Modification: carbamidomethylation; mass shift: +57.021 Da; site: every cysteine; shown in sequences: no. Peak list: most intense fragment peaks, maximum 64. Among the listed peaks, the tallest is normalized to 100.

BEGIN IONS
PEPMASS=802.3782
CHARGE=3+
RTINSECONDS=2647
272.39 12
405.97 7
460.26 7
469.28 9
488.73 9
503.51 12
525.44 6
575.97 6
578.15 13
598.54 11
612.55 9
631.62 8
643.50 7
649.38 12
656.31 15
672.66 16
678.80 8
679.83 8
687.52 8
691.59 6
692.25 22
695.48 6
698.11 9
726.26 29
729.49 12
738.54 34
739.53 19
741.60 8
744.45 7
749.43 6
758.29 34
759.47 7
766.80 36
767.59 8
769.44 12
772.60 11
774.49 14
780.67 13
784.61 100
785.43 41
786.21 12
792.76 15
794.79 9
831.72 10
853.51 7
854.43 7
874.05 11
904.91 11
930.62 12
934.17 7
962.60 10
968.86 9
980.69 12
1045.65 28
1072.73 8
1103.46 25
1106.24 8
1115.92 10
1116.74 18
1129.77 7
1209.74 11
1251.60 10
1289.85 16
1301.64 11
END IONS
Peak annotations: {"y3 +FM(ox)R": 469.28, "y4 +E": 598.54, "y5 +Q": 726.26, "y7 +GF": 930.62, "y9 +GE": 1116.74, "y11 +GQ": 1301.64, "y14²⁺ +GPL": 784.61, "y15²⁺ +H": 853.51, "y19²⁺": 1045.65, "y20²⁺ +D": 1103.46, "b13": 1289.85, "b15²⁺ +GE": 738.54, "b16²⁺ +G": 766.80, "b18²⁺ +FQ": 904.91, "b15-H2O²⁺": 729.49, "b16-H2O²⁺": 758.29, "b17-H2O²⁺": 831.72}
Matches:
  TVDAELAHGPLGQGEGFQEFM(ox)R | 99%
Mods: oxidation on M21; Elemental formula: C104H157N29O35S; Calculated monoisotopic mass: 2404.1118 Da; Explained intensity: 45%; Neutral mass: 2404.113 Da; Order not shown by the fragments: T1-V2, A4-A7, G9-L11, G12-Q13, G14-E15, F20-R22

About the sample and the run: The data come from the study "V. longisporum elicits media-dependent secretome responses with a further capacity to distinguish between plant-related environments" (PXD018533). Organism: Verticillium longisporum. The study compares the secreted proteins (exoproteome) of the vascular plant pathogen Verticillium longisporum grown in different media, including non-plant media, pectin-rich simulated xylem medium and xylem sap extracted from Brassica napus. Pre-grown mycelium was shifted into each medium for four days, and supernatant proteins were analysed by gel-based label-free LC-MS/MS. Supernatant proteins precipitated with TCA/acetone, separated by 12% SDS-PAGE, lanes cut into ten slices, in-gel trypsin digestion; C18 PepMap nano-LC with LTQ Velos Pro MS/MS; Proteome Discoverer Sequest/Mascot search, spectral counting. Sample conditions: strain: Vl43; material: culture supernatant (exoproteome); medium: simulated xylem medium; time: 4 days in test medium after 4 days pre-culture. Proteins were proteolysed with trypsin. Which instrument and fragmentation? LTQ Orbitrap Velos and CID. Low-resolution MS/MS; allow 0.5 m/z on fragment masses.